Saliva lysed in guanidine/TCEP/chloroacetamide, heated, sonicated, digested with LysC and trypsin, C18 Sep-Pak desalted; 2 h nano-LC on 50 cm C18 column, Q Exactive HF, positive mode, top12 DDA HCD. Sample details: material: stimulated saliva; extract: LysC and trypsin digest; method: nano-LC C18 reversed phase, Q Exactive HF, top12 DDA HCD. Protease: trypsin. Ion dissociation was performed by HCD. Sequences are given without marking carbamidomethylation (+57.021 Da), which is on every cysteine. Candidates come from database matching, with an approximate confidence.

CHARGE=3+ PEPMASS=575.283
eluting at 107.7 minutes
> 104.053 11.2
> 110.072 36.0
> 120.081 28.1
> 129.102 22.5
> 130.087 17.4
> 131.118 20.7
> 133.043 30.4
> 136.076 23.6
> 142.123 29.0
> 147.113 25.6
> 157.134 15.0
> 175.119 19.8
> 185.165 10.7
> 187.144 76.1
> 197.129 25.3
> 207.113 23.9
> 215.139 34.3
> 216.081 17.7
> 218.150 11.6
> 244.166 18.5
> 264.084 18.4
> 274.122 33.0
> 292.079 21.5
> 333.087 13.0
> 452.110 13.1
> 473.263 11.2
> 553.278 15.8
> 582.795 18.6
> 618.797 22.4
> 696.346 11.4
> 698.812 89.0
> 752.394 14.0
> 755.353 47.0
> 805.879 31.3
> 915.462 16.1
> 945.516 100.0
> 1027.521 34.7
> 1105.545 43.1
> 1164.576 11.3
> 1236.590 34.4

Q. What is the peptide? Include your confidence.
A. LTLCMCPERPFTAK (confidence 99%)

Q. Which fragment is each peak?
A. 104.05 imm M | 120.08 imm F | 129.10 y1-H2O | 130.09 y1-NH3 | 133.04 imm C(cam) | 147.11 y1 | 187.14 a2 | 197.13 b2-H2O | 215.14 b2 | 218.15 y2 | 264.08 internal CM-CO | 274.12 internal LC | 292.08 internal CM | 452.11 internal CMC | 473.26 y8^2 | 553.28 y9^2 | 618.80 y10^2 | 698.81 y11^2 | 755.35 y12^2 | 805.88 y13^2 | 945.52 y8 | 1105.55 y9 | 1236.59 y10

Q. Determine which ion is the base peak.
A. m/z 945.516 is identified as y8, representing the last 8 residues (PERPFTAK), charge 1+.